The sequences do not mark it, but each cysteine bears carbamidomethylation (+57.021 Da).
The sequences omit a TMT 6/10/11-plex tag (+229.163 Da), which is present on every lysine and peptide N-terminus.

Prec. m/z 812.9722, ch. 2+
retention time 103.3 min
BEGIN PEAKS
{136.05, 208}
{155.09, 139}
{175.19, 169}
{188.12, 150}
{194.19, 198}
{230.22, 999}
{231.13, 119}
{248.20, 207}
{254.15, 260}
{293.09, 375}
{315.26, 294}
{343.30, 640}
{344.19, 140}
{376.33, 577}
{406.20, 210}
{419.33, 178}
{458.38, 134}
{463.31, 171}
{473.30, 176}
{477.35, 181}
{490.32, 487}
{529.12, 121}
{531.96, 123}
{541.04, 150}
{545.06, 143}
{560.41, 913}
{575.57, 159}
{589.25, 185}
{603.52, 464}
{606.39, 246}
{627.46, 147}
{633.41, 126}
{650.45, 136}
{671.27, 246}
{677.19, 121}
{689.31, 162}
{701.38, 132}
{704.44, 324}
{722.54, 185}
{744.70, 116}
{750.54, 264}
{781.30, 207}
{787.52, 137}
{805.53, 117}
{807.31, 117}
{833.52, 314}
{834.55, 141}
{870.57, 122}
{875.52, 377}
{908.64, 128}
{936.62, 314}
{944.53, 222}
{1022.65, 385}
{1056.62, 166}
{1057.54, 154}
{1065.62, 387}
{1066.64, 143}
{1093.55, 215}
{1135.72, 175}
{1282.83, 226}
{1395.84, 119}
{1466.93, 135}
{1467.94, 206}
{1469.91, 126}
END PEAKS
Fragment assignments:
315.26: a1+
343.30: b1+
376.33: y1+
463.31: y2+
490.32: b2+
560.41: y3+
575.57: a3+
603.52: b3+
689.31: y4+
722.54: a4+
750.54: b4+
875.52: y6+
908.64: a6+
936.62: b6+
1022.65: y7+
1065.62: b7+
1066.64: b7+ iso1
1135.72: y8+
1282.83: y9+
Matches:
- LFLFGEEPSK | 0.99
PTMs: only the fixed ones
Molecular formula: C72[13C]8H123N13[15N]2O20
Intensity explained: 43%
Bond coverage: 8 of 9
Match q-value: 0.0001
Protein match: Ankyrin repeat and LEM domain-containing protein 2 (ANKLE2, Q86XL3)
Protein positions: 824-833
Organism: Homo sapiens
Neutral mass: 1623.930 Da
Stretches of unproven order: G5-E6

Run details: The sample is from Homo sapiens. Proteolysis: trypsin. Fragmentation: HCD; instrument: Orbitrap Fusion. Fragment m/z values are accurate only to about 0.5.